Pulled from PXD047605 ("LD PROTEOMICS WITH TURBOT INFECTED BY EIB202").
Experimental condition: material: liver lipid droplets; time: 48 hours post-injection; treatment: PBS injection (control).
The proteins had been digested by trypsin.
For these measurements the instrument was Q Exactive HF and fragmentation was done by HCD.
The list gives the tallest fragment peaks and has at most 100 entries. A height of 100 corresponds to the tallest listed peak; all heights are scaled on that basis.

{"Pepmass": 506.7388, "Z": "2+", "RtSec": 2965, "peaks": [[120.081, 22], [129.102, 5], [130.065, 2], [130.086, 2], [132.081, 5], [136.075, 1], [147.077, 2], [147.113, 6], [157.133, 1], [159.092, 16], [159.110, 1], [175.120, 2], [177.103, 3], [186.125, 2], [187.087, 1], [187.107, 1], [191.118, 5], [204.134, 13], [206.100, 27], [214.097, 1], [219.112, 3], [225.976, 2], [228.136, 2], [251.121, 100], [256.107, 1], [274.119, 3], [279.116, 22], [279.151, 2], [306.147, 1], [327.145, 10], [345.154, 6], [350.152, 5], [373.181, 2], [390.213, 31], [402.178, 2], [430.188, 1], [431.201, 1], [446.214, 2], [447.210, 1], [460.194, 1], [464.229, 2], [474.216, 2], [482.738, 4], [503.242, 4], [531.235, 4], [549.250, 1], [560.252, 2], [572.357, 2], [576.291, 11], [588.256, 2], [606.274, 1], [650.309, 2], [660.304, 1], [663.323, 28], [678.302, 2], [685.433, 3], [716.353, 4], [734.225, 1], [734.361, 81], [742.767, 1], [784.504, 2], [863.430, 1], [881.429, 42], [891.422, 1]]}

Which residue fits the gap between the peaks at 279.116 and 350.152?
For a gap of 71.036, the match is alanine (A), with residue mass 71.037.

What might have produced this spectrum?
1) MFASWWGK (very high, 99%)

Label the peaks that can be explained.
| m/z | ion |
|---|---|
| 120.081 | imm(F) |
| 129.102 | y1-H2O |
| 130.086 | y1-NH3 |
| 147.113 | y1 |
| 159.092 | imm(W) |
| 186.125 | y2-H2O |
| 187.107 | y2-NH3 |
| 191.118 | internal FA-CO |
| 204.134 | y2 |
| 219.112 | internal FA |
| 251.121 | a2 |
| 256.107 | internal SW-H2O |
| 274.119 | internal SW |
| 279.116 | b2 |
| 306.147 | internal FAS |
| 327.145 | internal ASW-H2O |
| 345.154 | internal ASW |
| 350.152 | b3 |
| 390.213 | y3 |
| 430.188 | internal WWG |
| 460.194 | internal SWW |
| 531.235 | internal ASWW |
| 576.291 | y4 |
| 663.323 | y5 |
| 716.353 | y6-H2O |
| 734.361 | y6 |
| 881.429 | y7 |